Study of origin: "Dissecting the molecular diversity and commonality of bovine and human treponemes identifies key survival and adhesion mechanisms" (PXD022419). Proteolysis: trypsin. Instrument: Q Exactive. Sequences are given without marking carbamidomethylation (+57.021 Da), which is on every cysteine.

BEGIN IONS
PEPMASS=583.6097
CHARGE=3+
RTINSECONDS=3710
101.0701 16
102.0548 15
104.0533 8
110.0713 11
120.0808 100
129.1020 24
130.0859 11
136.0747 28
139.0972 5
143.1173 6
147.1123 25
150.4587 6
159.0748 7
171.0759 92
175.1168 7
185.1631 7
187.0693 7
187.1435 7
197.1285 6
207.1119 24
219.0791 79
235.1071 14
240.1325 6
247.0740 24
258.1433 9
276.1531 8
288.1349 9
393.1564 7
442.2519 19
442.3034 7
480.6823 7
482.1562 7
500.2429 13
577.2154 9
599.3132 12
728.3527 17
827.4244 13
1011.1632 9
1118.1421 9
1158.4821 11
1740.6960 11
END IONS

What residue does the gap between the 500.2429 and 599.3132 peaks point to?
The two peaks differ by 99.0703; this matches valine (V), residue mass 99.0684.

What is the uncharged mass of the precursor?
1747.807 Da. Working: subtract the proton mass 1.00728 from the m/z, then multiply by 3.

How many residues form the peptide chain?
A total of 15 residues.

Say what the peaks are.
147.1123 is y1 | 276.1531 is y2 | 207.1119 is y3++ | 500.2429 is y4 | 599.3132 is y5 | 728.3527 is y6 | 827.4244 is y7 | 247.0740 is b2 | 129.1020 is y1-H2O | 130.0859 is y1-NH3 | 258.1433 is y2-H2O | 219.0791 is a2 | 159.0748 is int. AS | 235.1071 is int. SF | 101.0701 is imm Q | 102.0548 is imm E | 104.0533 is imm M | 110.0713 is imm H | 120.0808 is imm F

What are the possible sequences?
DMASFEQLVEVSHEK
P(correct): 99%
Alternatives: none found